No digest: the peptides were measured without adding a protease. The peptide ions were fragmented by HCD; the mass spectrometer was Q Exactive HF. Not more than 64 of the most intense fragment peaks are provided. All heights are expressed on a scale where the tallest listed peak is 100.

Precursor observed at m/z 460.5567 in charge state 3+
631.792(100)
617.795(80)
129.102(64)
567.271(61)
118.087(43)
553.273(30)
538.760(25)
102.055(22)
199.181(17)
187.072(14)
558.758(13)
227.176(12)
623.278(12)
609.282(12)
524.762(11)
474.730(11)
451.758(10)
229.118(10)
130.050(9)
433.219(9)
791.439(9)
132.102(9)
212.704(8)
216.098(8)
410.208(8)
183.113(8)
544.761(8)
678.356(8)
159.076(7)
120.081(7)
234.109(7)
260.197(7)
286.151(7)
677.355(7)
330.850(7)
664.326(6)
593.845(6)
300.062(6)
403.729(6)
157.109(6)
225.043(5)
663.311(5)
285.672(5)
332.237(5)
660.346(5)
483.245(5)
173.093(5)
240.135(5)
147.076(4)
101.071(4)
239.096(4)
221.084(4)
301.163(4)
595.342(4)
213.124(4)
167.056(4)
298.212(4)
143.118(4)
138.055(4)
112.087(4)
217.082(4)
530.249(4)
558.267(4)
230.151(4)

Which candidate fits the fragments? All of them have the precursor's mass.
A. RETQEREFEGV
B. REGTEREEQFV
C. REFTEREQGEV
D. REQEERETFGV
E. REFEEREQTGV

Candidate C, REFTEREQGEV. Compare the matched b and y ions: 4 for A, 4 for B, 9 for C, 3 for D and 4 for E.

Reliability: almost certain, 99%
Peaks accounted for:
m/z 118.087: y_1
m/z 286.151: b_2
m/z 433.219: b_3
m/z 663.311: b_5
m/z 410.208: b_6²⁺
m/z 474.730: b_7²⁺
m/z 538.760: b_8²⁺
m/z 567.271: b_9²⁺
m/z 631.792: b_10²⁺
m/z 229.118: y_2-H2O
m/z 530.249: b_8-NH3²⁺
m/z 558.267: b_9-H2O²⁺
m/z 558.758: b_9-NH3²⁺
m/z 623.278: b_10-NH3²⁺
m/z 101.071: imm. Q
m/z 102.055: imm. E
m/z 112.087: imm. R-NH3
m/z 120.081: imm. F